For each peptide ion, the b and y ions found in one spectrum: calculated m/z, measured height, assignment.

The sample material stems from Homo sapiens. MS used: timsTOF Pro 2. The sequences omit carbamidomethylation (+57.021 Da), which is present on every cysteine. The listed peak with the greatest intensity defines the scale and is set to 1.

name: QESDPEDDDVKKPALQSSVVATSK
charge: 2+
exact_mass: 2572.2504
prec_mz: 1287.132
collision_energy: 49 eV
peaks:
- [335.193, 0.61, "y3"]
- [686.263, 1.00, "b6"]
- [691.398, 0.71, "y7"]
- [778.430, 0.45, "y8"]
- [801.290, 0.45, "b7"]
- [1386.602, 0.26, "b12"]

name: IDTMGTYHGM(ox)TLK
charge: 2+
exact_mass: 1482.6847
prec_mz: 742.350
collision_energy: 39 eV
peaks:
- [229.118, 0.88, "b2"]
- [330.166, 1.00, "b3"]
- [461.206, 0.60, "b4"]
- [508.280, 0.67, "y4"]
- [565.301, 0.89, "y5"]
- [619.276, 0.90, "b6"]
- [702.360, 0.52, "y6"]
- [865.424, 0.56, "y7"]
- [966.471, 0.45, "y8"]
- [1023.493, 0.86, "y9"]
- [1224.502, 0.91, "b11"]
- [1370.608, 0.13, "y12"]

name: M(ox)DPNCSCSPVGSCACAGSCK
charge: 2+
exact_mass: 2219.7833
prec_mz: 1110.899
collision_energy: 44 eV
peaks:
- [394.175, 0.76, "y3"]
- [451.197, 0.93, "y4"]
- [474.165, 0.64, "b4"]
- [522.234, 0.62, "y5"]
- [682.265, 0.70, "y6"]
- [721.228, 1.00, "b6"]
- [881.259, 0.45, "b7"]
- [913.332, 0.47, "y8"]
- [968.291, 0.61, "b8"]
- [1000.365, 0.44, "y9"]
- [1057.386, 0.67, "y10"]
- [1164.412, 0.52, "b10"]

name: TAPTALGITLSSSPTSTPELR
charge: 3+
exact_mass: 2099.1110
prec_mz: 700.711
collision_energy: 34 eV
peaks:
- [442.230, 0.65, "b5"]
- [450.743, 1.00, "y8++"]
- [702.378, 0.89, "y6"]
- [803.426, 0.50, "y7"]
- [826.467, 0.52, "b9"]
- [900.479, 0.61, "y8"]

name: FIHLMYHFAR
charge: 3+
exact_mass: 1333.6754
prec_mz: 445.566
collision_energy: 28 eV
peaks:
- [265.645, 0.48, "y4++"]
- [393.224, 0.52, "y3"]
- [398.219, 0.35, "b3"]
- [469.239, 0.47, "y7++"]
- [511.303, 0.33, "b4"]
- [530.283, 0.15, "y4"]
- [537.769, 0.68, "y8++"]
- [580.789, 0.41, "b9++"]
- [642.343, 0.37, "b5"]
- [693.347, 1.00, "y5"]
- [805.407, 0.35, "b6"]
- [824.387, 0.21, "y6"]
- [937.471, 0.27, "y7"]

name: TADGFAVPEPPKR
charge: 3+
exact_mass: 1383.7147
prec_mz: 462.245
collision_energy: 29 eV
peaks:
- [249.163, 0.24, "y4++"]
- [362.211, 0.23, "y6++"]
- [400.267, 0.12, "y3"]
- [497.319, 0.71, "y4"]
- [549.309, 0.15, "y10++"]
- [563.246, 0.29, "b6"]
- [626.362, 0.32, "y5"]
- [642.341, 0.29, "y12++"]
- [662.314, 0.08, "b7"]
- [723.415, 1.00, "y6"]
- [759.367, 0.14, "b8"]
- [822.483, 0.15, "y7"]
- [893.520, 0.13, "y8"]
- [1097.610, 0.08, "y10"]

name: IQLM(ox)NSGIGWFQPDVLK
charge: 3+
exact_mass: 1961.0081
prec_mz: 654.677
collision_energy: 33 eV
peaks:
- [260.197, 1.00, "y2"]
- [355.234, 0.64, "b3"]
- [423.740, 0.65, "y7++"]
- [474.292, 0.44, "y4"]
- [516.779, 0.53, "y8++"]
- [545.290, 0.69, "y9++"]
- [571.345, 0.80, "y5"]
- [616.312, 0.39, "b5"]
- [699.404, 0.46, "y6"]
- [703.344, 0.85, "b6"]
- [760.366, 0.59, "b7"]
- [846.472, 0.47, "y7"]
- [930.471, 0.42, "b9"]
- [1032.551, 0.47, "y8"]
- [1089.573, 0.54, "y9"]

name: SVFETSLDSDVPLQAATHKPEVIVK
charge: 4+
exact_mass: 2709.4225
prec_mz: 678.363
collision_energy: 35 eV
peaks:
- [246.181, 0.75, "y2"]
- [334.176, 0.51, "b3"]
- [463.219, 0.72, "b4"]
- [651.298, 0.61, "b6"]
- [684.429, 0.49, "y6"]
- [765.954, 0.79, "y14++"]
- [873.001, 0.69, "y16++"]
- [916.517, 1.00, "y17++"]
- [949.583, 0.33, "y8"]
- [966.441, 0.34, "b9"]
- [1062.534, 0.37, "b20++"]

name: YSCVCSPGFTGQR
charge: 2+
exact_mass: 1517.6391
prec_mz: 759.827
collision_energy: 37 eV
peaks:
- [251.103, 0.05, "b2"]
- [303.178, 0.10, "y2"]
- [360.199, 0.18, "y3"]
- [411.133, 0.53, "b3"]
- [461.247, 0.21, "y4"]
- [510.202, 0.18, "b4"]
- [608.315, 0.09, "y5"]
- [665.337, 0.29, "y6"]
- [670.232, 0.26, "b5"]
- [757.264, 0.24, "b6"]
- [762.389, 1.00, "y7"]
- [849.421, 0.63, "y8"]
- [854.317, 0.10, "b7"]
- [1009.452, 0.47, "y9"]
- [1058.407, 0.07, "b9"]
- [1108.520, 0.16, "y10"]
- [1159.455, 0.07, "b10"]
- [1268.551, 0.11, "y11"]
- [1355.583, 0.07, "y12"]

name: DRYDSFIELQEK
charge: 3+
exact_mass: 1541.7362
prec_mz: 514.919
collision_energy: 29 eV
peaks:
- [259.153, 0.22, "y4++"]
- [276.155, 0.41, "y2"]
- [404.214, 0.67, "y3"]
- [435.199, 0.22, "b3"]
- [517.298, 0.48, "y4"]
- [550.226, 0.48, "b4"]
- [637.258, 0.54, "b5"]
- [646.341, 0.84, "y5"]
- [759.425, 0.36, "y6"]
- [784.326, 1.00, "b6"]
- [897.410, 0.19, "b7"]
- [1026.453, 0.22, "b8"]